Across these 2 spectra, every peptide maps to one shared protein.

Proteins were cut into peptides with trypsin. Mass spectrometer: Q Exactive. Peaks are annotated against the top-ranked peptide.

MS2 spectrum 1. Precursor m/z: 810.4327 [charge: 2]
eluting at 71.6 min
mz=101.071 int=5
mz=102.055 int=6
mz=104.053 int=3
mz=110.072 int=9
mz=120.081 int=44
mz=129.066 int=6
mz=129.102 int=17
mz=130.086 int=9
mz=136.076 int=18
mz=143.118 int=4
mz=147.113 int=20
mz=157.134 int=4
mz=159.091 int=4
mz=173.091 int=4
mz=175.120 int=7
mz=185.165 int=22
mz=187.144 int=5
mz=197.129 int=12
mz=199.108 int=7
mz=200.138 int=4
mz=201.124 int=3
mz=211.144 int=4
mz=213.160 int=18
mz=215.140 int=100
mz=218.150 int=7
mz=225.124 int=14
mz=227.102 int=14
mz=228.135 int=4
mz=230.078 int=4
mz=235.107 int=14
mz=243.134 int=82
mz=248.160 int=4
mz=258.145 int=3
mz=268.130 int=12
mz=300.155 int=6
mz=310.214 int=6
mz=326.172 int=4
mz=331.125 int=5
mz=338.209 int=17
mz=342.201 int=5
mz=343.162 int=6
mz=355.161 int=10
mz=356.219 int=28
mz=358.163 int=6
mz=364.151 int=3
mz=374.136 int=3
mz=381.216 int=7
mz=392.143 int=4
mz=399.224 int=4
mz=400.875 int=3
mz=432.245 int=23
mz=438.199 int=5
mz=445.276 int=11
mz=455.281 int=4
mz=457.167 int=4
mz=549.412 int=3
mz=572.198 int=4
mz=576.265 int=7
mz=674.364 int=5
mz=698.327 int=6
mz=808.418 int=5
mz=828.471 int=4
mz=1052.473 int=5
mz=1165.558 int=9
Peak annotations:
mz,ion
147.113,y1 +K
218.150,y2 +A
445.276,y4 +NL
808.418,y7 +FTD
1052.473,y9 +ED
1165.558,y10 +L
243.134,b2 +EI
356.219,b3 +I
455.281,b4 +V
129.102,y1-18
130.086,y1-17
200.138,y2-18
201.124,y2-17
225.124,b2-18
338.209,b3-18
102.055,a1
215.140,a2
185.165,int(IV-28)
213.160,int(IV)
228.135,int(NL)
230.078,int(DN)
331.125,int(TDN)
342.201,int(VLE)
343.162,int(DNL)
358.163,int(LED)
364.151,int(DFT)
374.136,int(EDF-18)
392.143,int(EDF)
120.081,imm F
Suggested sequence: EIIVLEDFTDNLAK
Confidence: 99%

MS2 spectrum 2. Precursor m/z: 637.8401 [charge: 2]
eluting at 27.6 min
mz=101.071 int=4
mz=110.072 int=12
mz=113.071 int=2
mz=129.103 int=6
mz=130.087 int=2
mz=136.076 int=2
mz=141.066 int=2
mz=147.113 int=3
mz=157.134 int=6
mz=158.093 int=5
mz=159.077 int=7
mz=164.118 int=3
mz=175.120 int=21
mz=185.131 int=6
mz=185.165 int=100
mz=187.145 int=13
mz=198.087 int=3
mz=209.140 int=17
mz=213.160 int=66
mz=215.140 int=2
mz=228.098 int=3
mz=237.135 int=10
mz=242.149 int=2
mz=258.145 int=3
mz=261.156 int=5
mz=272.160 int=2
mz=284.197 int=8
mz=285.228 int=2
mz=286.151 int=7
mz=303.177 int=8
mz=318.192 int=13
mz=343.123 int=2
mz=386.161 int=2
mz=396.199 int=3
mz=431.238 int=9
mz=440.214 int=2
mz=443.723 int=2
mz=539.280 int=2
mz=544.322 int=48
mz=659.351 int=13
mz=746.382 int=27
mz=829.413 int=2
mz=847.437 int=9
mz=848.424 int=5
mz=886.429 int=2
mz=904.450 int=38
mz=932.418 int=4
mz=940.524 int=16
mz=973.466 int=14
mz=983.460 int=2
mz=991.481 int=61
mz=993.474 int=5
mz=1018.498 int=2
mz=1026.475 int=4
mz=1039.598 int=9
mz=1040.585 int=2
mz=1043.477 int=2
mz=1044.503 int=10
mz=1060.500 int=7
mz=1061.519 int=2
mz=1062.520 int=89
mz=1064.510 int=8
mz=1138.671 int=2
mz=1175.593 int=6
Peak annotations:
mz,ion
175.120,y1 +R
303.177,y2 +Q
431.238,y3 +Q
544.322,y4 +L
659.351,y5 +D
746.382,y6 +S
847.437,y7 +T
904.450,y8 +G
991.481,y9 +S
1062.520,y10 +A
1175.593,y11 +L
213.160,b2 +VL
284.197,b3 +A
158.093,y1-17
286.151,y2-17
829.413,y7-18
443.723,y8-18(2+)
973.466,y9-18
1044.503,y10-18
185.165,a2
141.066,int(AS-18)
157.134,int(LA-28)
159.077,int(AS)
185.131,int(LA)
242.149,int(LQ)
272.160,int(LAS)
101.071,imm Q
Suggested sequence: VLASGTSDLQQR
Confidence: 99%

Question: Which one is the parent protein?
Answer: Uncharacterized protein (HMPREF9195_01999, A0AA87TE66, Treponema medium).

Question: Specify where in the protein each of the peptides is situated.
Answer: EIIVLEDFTDNLAK (351-364), VLASGTSDLQQR (371-382).

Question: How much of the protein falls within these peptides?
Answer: 6% of the protein: 26 of 469 residues.